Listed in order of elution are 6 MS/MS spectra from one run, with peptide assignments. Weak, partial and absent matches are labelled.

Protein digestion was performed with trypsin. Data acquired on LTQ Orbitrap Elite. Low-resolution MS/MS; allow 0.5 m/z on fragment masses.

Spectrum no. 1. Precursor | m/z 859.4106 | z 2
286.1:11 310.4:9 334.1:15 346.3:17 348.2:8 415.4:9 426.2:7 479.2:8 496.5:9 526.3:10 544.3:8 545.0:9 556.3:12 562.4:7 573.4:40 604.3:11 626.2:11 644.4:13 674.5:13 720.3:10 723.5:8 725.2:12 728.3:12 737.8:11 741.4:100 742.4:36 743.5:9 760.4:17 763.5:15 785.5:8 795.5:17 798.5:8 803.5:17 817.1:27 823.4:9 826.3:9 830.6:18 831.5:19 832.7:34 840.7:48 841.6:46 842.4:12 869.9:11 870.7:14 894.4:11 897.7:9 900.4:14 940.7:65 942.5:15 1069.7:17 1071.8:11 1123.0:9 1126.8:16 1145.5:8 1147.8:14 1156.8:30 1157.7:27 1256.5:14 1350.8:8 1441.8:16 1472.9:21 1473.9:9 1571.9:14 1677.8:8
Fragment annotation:
- 573.4: y5
- 644.4: y6
- 741.4: y7
- 940.7: y9
- 1069.7: y10
- 1156.8: y11
- 562.4: b5
- 1145.5: b11
- 1571.9: b15
- 723.5: y7-18
- 426.2: y8-18(2+)
- 286.1: b3-18
- 415.4: b4-18
- 544.3: b5-18
- 760.4: b7-18
- 831.5: b8-18
- 742.4: y7 M+1
- 1157.7: y11 M+1
First choice: SESQ(deam)ESEAKPAPTEVK
Conf.: probable, 95%
Runners-up: none close
Precursor error: +0.7 ppm
Explained intensity: 40%
Residues the ladder does not order: S1-E5, A8-K9, P12-V15

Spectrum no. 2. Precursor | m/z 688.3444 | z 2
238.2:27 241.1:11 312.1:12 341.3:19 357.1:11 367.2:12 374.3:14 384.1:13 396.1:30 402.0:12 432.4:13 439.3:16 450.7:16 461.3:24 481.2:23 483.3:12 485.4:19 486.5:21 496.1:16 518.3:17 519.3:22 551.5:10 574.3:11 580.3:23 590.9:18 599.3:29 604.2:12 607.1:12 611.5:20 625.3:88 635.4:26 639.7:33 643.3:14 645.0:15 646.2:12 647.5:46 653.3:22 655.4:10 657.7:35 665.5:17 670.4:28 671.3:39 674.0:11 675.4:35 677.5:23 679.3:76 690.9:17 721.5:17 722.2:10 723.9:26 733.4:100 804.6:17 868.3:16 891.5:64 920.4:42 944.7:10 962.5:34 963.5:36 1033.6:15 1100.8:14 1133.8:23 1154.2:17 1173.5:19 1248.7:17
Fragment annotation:
- 374.3: y4
- 461.3: y5
- 518.3: y6
- 733.4: y9
- 804.6: y10
- 891.5: y11
- 962.5: y12
- 1033.6: y13
- 485.4: b6
- 643.3: b8
- 238.2: b3-18
- 396.1: b5-18
- 625.3: b8-18
- 679.3: precursor-18(2+)
First choice: TGPSAASAGSAGSAVGK
Conf.: confident, 99%
Runners-up: none close
Precursor error: +0.2 ppm
Explained intensity: 35%
Residues the ladder does not order: T1-S4, G9-A11, A14-K17

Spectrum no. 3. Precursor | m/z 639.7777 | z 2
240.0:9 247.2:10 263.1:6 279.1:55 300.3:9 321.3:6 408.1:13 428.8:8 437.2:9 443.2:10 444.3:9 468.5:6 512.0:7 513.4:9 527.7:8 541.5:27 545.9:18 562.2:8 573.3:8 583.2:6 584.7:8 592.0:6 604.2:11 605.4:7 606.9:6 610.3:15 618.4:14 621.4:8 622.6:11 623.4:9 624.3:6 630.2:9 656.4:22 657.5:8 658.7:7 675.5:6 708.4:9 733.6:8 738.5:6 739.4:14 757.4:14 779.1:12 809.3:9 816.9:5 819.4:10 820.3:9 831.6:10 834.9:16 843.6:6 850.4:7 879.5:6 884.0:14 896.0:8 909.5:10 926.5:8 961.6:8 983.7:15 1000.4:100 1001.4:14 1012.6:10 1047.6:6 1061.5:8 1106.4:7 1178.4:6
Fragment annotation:
- 279.1: y2
- 408.1: y3
- 623.4: y5
- 300.3: b3
- 656.4: b6
- 757.4: b7
- 1000.4: b9
- 739.4: b7-18
- 657.5: b6 M+1
- 1001.4: b9 M+1
First choice: DPSQIDTNEPY
Conf.: confident, 99%
Runners-up: none close
Precursor error: -0.3 ppm
Explained intensity: 35%
Residues the ladder does not order: D1-S3, Q4-D6, P10-Y11

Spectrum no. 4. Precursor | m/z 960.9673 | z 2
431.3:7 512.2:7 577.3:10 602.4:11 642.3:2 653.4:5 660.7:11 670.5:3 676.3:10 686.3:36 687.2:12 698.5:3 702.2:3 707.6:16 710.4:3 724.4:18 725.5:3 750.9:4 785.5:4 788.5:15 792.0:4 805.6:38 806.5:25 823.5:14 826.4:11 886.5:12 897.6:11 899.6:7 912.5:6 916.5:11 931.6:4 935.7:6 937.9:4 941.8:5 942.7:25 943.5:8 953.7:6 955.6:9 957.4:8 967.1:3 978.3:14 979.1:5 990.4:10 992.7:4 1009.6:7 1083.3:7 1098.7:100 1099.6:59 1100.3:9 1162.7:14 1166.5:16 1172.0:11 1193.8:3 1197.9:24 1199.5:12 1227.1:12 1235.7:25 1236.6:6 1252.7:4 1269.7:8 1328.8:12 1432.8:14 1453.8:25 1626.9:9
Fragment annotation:
- 686.3: y6
- 785.5: y7
- 1098.7: y10
- 653.4: b5
- 724.4: b6
- 823.5: b7
- 1235.7: b11
- 805.6: b7-18
- 687.2: y6 M+1
- 725.5: b6 M+1
- 1099.6: y10 M+1
- 1236.6: b11 M+1
First choice: TIM(ox)YQAVPSEVPSEEPK
Conf.: likely, 70%
Runners-up: none of these (unlikely, 30%)

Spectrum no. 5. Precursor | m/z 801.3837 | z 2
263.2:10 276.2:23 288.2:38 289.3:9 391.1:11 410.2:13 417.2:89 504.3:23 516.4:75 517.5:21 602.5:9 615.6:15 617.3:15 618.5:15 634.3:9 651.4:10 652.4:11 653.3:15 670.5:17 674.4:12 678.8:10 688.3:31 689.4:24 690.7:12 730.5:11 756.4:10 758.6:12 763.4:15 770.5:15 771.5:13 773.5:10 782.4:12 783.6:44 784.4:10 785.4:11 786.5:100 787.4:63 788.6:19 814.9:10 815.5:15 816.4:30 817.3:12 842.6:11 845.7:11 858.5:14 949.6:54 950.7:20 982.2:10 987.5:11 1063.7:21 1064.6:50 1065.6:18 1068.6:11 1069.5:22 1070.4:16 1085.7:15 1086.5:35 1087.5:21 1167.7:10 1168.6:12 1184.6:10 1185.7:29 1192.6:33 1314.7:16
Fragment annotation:
- 288.2: y2
- 417.2: y3
- 516.4: y4
- 730.5: y6
- 787.4: y7
- 1064.6: y9
- 1192.6: y10
- 670.5: y11(2+)
- 263.2: b2
- 410.2: b3
- 652.4: b5
- 815.5: b6
- 987.5: b8
- 1086.5: b9
- 1185.7: b10
- 1314.7: b11
- 634.3: b5-18
- 1069.5: b9-17
- 1167.7: b10-18
- 1168.6: b10-17
- 517.5: y4 M+1
- 788.6: y7 M+1
- 1065.6: y9 M+1
- 1070.4: b9-17 M+1
- 1087.5: b9 M+1
First choice: DFFQNYGN(deam)VVELR
Conf.: likely, 80%
Runners-up: DFFQN(deam)YGNVVELR (unlikely, 10%)
The doubt is over which residue is modified.

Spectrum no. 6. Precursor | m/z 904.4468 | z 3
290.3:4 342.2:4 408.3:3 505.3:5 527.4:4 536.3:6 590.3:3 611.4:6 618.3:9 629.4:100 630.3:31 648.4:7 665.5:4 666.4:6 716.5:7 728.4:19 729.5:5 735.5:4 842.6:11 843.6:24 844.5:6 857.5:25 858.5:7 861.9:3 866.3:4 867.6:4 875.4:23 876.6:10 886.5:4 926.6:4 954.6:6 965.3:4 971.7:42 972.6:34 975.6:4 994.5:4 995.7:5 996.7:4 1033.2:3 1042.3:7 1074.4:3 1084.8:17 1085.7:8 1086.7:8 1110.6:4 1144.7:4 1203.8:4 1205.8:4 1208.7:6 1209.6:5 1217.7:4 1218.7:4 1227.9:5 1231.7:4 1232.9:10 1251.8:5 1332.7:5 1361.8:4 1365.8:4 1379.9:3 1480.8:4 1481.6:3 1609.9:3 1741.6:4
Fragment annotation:
- 290.3: y2
- 629.4: y5
- 728.4: y6
- 843.6: y7
- 971.7: y8
- 1084.8: y9
- 1231.7: y10
- 1332.7: y11
- 975.6: y16(2+)
- 1227.9: y20(2+)
- 665.5: b5
- 875.4: b7
- 1379.9: b11
- 1480.8: b12
- 1042.3: b17(2+)
- 611.4: y5-18
- 648.4: b5-17
- 857.5: b7-18
- 630.3: y5 M+1
- 729.5: y6 M+1
- 844.5: y7 M+1
- 876.6: b7 M+1
- 1085.7: y9 M+1
- 1481.6: b12 M+1
First choice: EKPYFPIPEDYTFIQN(deam)VPLEDR
Conf.: possible, 50%
Runners-up: EKPYFPIPEDYTFIQ(deam)NVPLEDR (possible, 50%)
The doubt is over which residue is modified.